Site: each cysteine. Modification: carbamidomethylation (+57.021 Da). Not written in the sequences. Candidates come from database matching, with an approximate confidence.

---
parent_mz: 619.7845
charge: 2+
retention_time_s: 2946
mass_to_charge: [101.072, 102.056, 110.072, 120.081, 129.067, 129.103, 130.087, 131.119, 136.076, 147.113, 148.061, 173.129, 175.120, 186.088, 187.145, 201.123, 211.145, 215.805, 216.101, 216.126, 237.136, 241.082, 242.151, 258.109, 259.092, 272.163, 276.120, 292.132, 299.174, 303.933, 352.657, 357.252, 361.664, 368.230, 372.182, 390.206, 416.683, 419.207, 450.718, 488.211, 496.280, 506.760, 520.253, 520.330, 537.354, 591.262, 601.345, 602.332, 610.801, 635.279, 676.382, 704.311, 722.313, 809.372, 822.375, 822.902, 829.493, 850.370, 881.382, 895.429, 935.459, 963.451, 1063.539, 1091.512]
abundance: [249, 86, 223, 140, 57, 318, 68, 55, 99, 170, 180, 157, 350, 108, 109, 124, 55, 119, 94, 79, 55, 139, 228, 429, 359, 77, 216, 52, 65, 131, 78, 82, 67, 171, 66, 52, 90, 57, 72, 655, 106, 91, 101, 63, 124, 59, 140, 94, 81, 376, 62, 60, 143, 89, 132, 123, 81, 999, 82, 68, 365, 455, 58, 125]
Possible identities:
- RDFTDSQLQE	almost certain, 99%
Chemical formula: C51H79N15O21
Theoretical neutral mass: 1237.5575 Da
Precursor mass error: -2.5 ppm
Explained intensity: 47%
Bond coverage: 7 of 9
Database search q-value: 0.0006
From protein: Transgelin (Tagln, P37804)
Organism: Mus musculus
Observed mass: 1237.554 Da
Order not shown by the fragments: R1-F3
Ion assignments:
101.072,imm(Q)
102.056,imm(E)
120.081,imm(F)
148.061,y1
258.109,y2-H2O
259.092,y2-NH3
276.120,y2
352.657,b6-H2O++
361.664,b6++
372.182,y3-NH3
416.683,b7-H2O++
419.207,b3
520.253,b4
635.279,b5
704.311,b6-H2O
722.313,b6
822.375,a7
850.370,b7
935.459,a8
963.451,b8
1091.512,b9

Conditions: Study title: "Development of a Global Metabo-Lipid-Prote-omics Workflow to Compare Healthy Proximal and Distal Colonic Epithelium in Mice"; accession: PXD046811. Sampled organism(s): Mus musculus. The sample: genotype: wild type; health: healthy. Proteins were cut into peptides with trypsin. Acquisition: HCD on Q Exactive HF-X.